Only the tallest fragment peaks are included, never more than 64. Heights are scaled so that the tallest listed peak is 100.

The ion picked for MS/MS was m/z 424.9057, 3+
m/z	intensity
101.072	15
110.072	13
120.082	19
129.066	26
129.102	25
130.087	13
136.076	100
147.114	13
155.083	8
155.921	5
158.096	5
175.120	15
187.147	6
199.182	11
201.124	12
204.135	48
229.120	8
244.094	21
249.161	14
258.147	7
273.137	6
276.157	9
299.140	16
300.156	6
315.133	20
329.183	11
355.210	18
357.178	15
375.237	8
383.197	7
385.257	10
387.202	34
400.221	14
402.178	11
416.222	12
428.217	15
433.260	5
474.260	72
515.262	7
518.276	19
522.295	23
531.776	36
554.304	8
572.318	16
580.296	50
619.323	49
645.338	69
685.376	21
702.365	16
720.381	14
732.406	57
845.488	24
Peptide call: AGADIIITYHAK [0.99]
Modifications: none; Chemical formula: C58H93N15O17; Mass error: +6.2 ppm; Share of listed intensity explained: 46%; Bond coverage: 8 of 11; Precursor neutral mass: 1271.695 Da; Stretches of unproven order: A1-G2, A3-D4, H10-A11
Fragment annotation: 101.072 a2, 110.072 immonium H, 129.066 b2, 129.102 y1-H2O, 130.087 y1-NH3, 136.076 immonium Y, 147.114 y1, 201.124 y2-NH3, 244.094 internal GAD, 300.156 internal ADI, 315.133 b4, 355.210 y3, 357.178 internal GADI, 400.221 a5, 402.178 internal TYH, 428.217 b5, 515.262 internal ITYH, 518.276 y4, 619.323 y5, 732.406 y6, 845.488 y7

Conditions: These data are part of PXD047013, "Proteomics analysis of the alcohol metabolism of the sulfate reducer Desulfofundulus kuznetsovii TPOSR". organism=Desulfofundulus sp. TPOSR. Sample conditions: strain: TPOSR (DSM 110707); genome: GCF_011393055.1; material: cells; treatment: lactate (20 mM) as electron donor; time: mid-exponential phase. The sample was digested using trypsin. Data were collected with HCD fragmentation on Orbitrap Exploris 480.